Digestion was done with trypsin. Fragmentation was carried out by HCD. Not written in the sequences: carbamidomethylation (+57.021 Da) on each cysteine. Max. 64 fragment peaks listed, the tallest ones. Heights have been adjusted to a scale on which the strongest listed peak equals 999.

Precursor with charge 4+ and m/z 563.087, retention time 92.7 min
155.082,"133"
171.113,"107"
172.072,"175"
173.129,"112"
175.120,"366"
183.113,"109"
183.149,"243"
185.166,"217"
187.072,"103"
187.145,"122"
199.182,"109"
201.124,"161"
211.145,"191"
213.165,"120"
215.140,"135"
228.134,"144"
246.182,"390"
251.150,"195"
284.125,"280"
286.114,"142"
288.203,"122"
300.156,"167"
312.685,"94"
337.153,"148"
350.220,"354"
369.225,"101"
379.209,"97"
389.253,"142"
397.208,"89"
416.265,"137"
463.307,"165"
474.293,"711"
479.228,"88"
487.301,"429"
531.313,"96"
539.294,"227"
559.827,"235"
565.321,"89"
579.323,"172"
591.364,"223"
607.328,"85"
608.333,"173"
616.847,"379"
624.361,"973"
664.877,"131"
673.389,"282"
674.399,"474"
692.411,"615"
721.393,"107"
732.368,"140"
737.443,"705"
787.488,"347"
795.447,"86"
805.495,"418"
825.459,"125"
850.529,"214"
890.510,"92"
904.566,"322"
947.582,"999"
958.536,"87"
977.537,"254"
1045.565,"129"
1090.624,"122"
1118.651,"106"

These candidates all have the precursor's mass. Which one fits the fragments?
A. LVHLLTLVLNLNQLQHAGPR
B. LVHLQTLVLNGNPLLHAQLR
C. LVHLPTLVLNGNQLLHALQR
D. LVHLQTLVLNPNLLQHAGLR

Candidate B. Matching the b and y ions to the spectrum gives 4 for A, 22 for B, 11 for C and 13 for D.

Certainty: 0.99
Fragment annotation:
y1	175.120
y2	288.203
y3	416.265
y4	487.301
y5	624.361
y5++	312.685
y6	737.443
y6++	369.225
y7	850.529
y8	947.582
y8++	474.293
y9++	531.313
y10	1118.651
y10++	559.827
y11++	616.847
y12++	673.389
b3	350.220
b4	463.307
b5	591.364
b6	692.411
b7	805.495
b8	904.566
y5-NH3	607.328
y11-NH3++	608.333
y12-NH3++	664.877
b6-H2O	674.399
b7-H2O	787.488
a2	185.166
int. NG	172.072
int. PL-CO	183.149
int. TL-CO	187.145
int. PL	211.145
int. TL	215.140
int. LN	228.134
int. HL	251.150
int. NGN	286.114
int. HLQ	379.209